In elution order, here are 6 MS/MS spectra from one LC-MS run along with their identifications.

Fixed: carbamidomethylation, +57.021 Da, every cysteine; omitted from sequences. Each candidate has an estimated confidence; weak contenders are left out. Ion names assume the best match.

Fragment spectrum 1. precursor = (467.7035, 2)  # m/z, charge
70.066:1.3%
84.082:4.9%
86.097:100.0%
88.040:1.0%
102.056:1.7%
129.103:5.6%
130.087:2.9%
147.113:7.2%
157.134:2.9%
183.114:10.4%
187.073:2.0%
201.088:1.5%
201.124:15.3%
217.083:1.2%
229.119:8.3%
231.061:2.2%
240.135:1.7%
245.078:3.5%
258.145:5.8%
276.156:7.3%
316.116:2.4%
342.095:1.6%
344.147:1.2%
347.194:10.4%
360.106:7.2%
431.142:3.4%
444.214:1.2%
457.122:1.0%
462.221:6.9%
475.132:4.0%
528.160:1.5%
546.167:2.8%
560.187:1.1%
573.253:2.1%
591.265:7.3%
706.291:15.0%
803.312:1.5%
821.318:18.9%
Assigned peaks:
147.113	y1
276.156	y2
347.194	y3
462.221	y4
591.265	y5
706.291	y6
821.318	y7
229.119	b2
344.147	b3
129.103	y1-H2O
130.087	y1-NH3
258.145	y2-H2O
444.214	y4-H2O
573.253	y5-H2O
803.312	y7-H2O
201.124	a2
187.073	internal-DA
201.088	internal-AE
217.083	internal-DE-CO
231.061	internal-DD
245.078	internal-DE
316.116	internal-EDA
342.095	internal-DDE-H2O
360.106	internal-DDE
431.142	internal-DEDA
475.132	internal-DDED
84.082	immonium K-NH3
86.097	immonium L/I
88.040	immonium D
102.056	immonium E
Suggested sequence: LDDEDAEK 99%
Chemical formula: C37H59N9O19; Calculated mass: 933.3927 Da; Share of listed intensity explained: 92%; Cleavages seen: 7 of 7; Residues the ladder does not order: none

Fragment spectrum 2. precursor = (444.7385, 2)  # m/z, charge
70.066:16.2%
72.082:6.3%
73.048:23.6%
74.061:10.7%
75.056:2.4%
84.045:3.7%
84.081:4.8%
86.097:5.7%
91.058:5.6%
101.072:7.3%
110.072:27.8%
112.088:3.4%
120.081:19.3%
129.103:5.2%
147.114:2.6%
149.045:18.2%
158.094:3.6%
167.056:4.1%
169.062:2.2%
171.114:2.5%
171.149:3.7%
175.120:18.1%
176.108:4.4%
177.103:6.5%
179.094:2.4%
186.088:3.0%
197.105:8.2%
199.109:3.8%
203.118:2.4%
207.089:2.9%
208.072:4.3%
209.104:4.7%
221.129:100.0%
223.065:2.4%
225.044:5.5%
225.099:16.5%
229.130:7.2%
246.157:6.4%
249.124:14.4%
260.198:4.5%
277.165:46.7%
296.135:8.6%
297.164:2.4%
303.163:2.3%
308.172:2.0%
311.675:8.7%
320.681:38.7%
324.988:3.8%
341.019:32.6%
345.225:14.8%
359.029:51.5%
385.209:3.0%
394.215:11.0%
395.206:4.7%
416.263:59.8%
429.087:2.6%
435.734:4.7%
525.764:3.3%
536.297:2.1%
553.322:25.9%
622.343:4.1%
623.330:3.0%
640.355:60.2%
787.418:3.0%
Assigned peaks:
175.120	y1
246.157	y2
345.225	y3
416.263	y4
553.322	y5
277.165	y5++
640.355	y6
320.681	y6++
787.418	y7
394.215	y7++
249.124	b2
158.094	y1-NH3
229.130	y2-NH3
536.297	y5-NH3
622.343	y6-H2O
623.330	y6-NH3
311.675	y6-H2O++
385.209	y7-H2O++
74.061	a1
221.129	a2
435.734	prec-H2O++
171.114	internal-AV
197.105	internal-SH-CO
207.089	internal-SH-H2O
209.104	internal-HA
225.099	internal-SH
296.135	internal-SHA
308.172	internal-HAV
395.206	internal-SHAV
72.082	immonium V
110.072	immonium H
112.088	immonium R-NH3
120.081	immonium F
Suggested sequence: TFSHAVAR 99%
Chemical formula: C39H61N13O11; Calculated mass: 887.4613 Da; Share of listed intensity explained: 69%; Cleavages seen: 7 of 7; Residues the ladder does not order: none

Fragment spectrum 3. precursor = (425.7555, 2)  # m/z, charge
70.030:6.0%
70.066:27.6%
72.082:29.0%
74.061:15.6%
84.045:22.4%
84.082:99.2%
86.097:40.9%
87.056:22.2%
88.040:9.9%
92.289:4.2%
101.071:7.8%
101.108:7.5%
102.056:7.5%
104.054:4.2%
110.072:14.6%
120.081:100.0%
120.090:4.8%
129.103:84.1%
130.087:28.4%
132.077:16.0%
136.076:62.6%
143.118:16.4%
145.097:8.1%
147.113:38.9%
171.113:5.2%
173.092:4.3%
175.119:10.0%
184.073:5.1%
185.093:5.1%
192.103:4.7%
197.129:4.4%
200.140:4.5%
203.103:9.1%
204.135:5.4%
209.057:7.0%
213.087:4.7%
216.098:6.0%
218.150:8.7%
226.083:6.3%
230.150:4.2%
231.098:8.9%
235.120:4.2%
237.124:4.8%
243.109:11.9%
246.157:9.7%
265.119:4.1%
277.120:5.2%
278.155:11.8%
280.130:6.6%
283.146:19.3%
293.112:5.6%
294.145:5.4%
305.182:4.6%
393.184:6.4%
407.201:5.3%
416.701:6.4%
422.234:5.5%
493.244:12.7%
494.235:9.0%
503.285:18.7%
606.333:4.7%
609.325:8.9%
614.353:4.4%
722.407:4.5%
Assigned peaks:
147.113	y1
218.150	y2
609.325	y5
722.407	y6
129.103	y1-H2O
130.087	y1-NH3
200.140	y2-H2O
101.108	a1
72.082	immonium V
84.045	immonium E-H2O
84.082	immonium K-NH3
86.097	immonium L/I
102.056	immonium E
136.076	immonium Y
Suggested sequence: KLYEVAK 95%
Chemical formula: C40H67N9O11; Calculated mass: 849.4960 Da; Share of listed intensity explained: 47%; Cleavages seen: 4 of 6; Residues the ladder does not order: Y3-V5

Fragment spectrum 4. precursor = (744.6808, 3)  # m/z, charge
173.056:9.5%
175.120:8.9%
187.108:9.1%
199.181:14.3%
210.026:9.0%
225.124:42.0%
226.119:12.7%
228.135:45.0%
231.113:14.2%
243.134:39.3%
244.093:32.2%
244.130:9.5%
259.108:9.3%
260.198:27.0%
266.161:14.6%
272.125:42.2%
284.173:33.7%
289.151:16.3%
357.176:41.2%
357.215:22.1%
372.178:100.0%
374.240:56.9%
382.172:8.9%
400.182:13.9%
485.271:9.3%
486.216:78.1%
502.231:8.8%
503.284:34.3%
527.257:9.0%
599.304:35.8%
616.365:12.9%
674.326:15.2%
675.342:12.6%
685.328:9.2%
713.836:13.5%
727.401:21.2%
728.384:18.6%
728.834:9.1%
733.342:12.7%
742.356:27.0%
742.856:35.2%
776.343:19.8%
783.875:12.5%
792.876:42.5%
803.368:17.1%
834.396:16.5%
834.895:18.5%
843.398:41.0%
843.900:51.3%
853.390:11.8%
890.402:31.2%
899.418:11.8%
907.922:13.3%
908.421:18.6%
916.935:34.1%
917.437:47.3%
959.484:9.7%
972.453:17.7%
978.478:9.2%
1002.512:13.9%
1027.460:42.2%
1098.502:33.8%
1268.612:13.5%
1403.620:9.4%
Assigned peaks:
284.173	y2
527.257	y4
674.326	y5
803.368	y6
890.402	y7
1027.460	y8
1098.502	y9
1268.612	y11
685.328	y12++
713.836	y13++
742.356	y14++
792.876	y15++
843.398	y16++
916.935	y17++
173.056	b2
272.125	b3
400.182	b4
853.390	b17++
266.161	y2-H2O
733.342	y14-H2O++
783.875	y15-H2O++
834.396	y16-H2O++
834.895	y16-NH3++
907.922	y17-H2O++
908.421	y17-NH3++
972.453	y18-NH3++
382.172	b4-H2O
244.130	a3
742.856	y14++ isotope
843.900	y16++ isotope
917.437	y17++ isotope
Suggested sequence: GDVQFTTGGTGIAHSEFNEHK 99%
Chemical formula: C96H142N28O34; Calculated mass: 2231.0243 Da; Share of listed intensity explained: 47%; Cleavages seen: 16 of 20; Residues the ladder does not order: G1-D2, G11-I12, N18-E19, H20-K21

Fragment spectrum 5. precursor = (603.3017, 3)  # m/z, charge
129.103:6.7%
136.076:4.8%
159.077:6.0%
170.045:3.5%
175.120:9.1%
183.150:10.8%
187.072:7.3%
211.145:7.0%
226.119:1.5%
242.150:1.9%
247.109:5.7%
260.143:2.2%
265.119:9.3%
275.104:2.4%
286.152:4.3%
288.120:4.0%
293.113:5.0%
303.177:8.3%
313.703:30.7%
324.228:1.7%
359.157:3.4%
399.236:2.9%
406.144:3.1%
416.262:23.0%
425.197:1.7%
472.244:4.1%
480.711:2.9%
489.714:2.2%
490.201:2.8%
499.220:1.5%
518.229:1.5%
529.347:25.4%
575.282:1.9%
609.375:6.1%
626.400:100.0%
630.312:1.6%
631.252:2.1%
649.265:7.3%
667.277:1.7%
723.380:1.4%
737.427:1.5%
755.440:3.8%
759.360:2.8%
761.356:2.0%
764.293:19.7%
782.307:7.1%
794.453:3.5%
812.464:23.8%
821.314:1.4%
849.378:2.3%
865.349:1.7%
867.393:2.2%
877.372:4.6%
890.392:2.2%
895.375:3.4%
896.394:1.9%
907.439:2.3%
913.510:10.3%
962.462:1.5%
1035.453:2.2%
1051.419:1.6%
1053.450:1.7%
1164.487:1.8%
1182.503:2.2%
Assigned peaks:
175.120	y1
303.177	y2
416.262	y3
529.347	y4
626.400	y5
313.703	y5++
755.440	y6
812.464	y7
913.510	y8
293.113	b2
667.277	b5
782.307	b6
1053.450	b9
1182.503	b10
286.152	y2-NH3
399.236	y3-NH3
609.375	y5-NH3
737.427	y6-H2O
794.453	y7-H2O
275.104	b2-H2O
406.144	b3-H2O
649.265	b5-H2O
764.293	b6-H2O
877.372	b7-H2O
489.714	b8-H2O++
1035.453	b9-H2O
518.229	b9-H2O++
1164.487	b10-H2O
265.119	a2
159.077	internal-TG
183.150	internal-PL-CO
187.072	internal-GE
211.145	internal-PL
242.150	internal-IQ
260.143	internal-MK
288.120	internal-TGE
324.228	internal-PLI
359.157	internal-KDD
472.244	internal-KDDI
490.201	internal-MKDD
136.076	immonium Y
Suggested sequence: EYMKDDITGEPLIQR 99%
Chemical formula: C78H126N20O27S; Calculated mass: 1806.8822 Da; Share of listed intensity explained: 87%; Cleavages seen: 11 of 14; Residues the ladder does not order: E1-Y2, M3-D5

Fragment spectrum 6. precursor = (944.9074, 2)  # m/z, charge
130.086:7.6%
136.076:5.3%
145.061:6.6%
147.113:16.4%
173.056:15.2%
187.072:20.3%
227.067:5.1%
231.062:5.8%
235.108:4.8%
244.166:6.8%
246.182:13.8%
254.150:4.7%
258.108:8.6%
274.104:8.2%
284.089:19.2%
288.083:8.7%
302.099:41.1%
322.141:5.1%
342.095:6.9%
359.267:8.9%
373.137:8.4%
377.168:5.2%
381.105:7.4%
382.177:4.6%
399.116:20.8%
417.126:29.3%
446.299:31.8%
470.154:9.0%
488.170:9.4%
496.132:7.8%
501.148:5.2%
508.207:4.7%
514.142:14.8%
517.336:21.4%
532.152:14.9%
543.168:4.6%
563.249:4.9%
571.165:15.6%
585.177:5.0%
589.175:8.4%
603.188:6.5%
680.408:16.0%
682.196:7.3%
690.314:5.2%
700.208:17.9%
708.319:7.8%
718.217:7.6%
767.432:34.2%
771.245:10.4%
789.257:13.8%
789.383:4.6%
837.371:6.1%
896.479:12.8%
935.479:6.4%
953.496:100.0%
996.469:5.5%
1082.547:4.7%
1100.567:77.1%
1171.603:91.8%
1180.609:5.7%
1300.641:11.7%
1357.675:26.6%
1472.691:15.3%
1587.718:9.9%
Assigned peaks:
147.113	y1
246.182	y2
359.267	y3
446.299	y4
517.336	y5
767.432	y7
896.479	y8
953.496	y9
1100.567	y10
1171.603	y11
1300.641	y12
1357.675	y13
1472.691	y14
1587.718	y15
173.056	b2
302.099	b3
417.126	b4
532.152	b5
589.175	b6
718.217	b7
789.257	b8
130.086	y1-NH3
935.479	y9-H2O
1082.547	y10-H2O
284.089	b3-H2O
399.116	b4-H2O
514.142	b5-H2O
571.165	b6-H2O
700.208	b7-H2O
771.245	b8-H2O
145.061	a2
274.104	a3
187.072	internal-GE
231.062	internal-DD
235.108	internal-YA
258.108	internal-GEA
288.083	internal-DDG
322.141	internal-SYA
373.137	internal-DGEA
136.076	immonium Y
Suggested sequence: DGEDDGEAFGESYASLVK 99%
Chemical formula: C80H117N19O34; Calculated mass: 1887.8010 Da; Share of listed intensity explained: 84%; Cleavages seen: 15 of 17; Residues the ladder does not order: D1-G2, S12-Y13

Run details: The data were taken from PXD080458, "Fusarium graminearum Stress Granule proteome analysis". Sample source (organism): Fusarium graminearum. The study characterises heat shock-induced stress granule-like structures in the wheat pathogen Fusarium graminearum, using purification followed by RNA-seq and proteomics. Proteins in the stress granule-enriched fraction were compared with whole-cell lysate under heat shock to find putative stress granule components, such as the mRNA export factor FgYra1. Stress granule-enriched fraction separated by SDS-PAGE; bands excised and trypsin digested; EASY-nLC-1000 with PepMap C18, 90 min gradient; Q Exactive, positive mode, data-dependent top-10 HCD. Sample details: extract: stress granule-enriched fraction. The digest was prepared with trypsin. The instrument in this experiment was Q Exactive.